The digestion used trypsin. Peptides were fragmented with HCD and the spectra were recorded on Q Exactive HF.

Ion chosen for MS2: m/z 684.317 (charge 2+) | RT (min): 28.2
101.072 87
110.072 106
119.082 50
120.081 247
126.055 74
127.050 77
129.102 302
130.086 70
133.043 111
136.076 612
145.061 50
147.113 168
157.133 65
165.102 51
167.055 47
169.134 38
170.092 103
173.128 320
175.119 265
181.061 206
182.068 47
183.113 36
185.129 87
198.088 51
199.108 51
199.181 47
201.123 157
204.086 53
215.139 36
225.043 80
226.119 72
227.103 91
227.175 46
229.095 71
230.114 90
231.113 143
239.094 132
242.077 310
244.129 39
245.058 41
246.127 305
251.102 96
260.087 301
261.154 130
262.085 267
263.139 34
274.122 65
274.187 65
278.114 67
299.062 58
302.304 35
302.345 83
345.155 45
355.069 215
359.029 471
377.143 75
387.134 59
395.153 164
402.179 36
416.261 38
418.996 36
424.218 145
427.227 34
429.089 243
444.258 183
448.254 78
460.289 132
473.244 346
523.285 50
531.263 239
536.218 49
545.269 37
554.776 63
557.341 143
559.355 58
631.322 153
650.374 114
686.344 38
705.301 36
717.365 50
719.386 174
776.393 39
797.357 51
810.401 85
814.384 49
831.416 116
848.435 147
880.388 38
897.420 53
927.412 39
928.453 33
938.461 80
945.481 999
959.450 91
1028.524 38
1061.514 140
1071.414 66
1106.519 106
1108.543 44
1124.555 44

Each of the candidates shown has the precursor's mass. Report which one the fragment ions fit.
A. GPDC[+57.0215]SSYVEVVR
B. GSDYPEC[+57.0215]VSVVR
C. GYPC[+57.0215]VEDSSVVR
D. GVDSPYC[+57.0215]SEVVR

Candidate B, GSDYPEC[+57.0215]VSVVR. Counting the matched b and y ions gives 2 for A, 12 for B, 3 for C and 2 for D.

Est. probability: 99%
Fragment matches: 127.05 [b2-18], 133.04 [imm C(cam)], 136.08 [imm Y], 145.06 [b2], 175.12 [y1], 242.08 [b3-18], 260.09 [b3], 274.19 [y2], 387.13 [internal PEC[+57.0215]], 460.29 [y4], 473.24 [y8^2], 554.78 [y9^2], 559.36 [y5], 719.39 [y6], 848.44 [y7], 928.45 [y8-17], 945.48 [y8], 1108.54 [y9]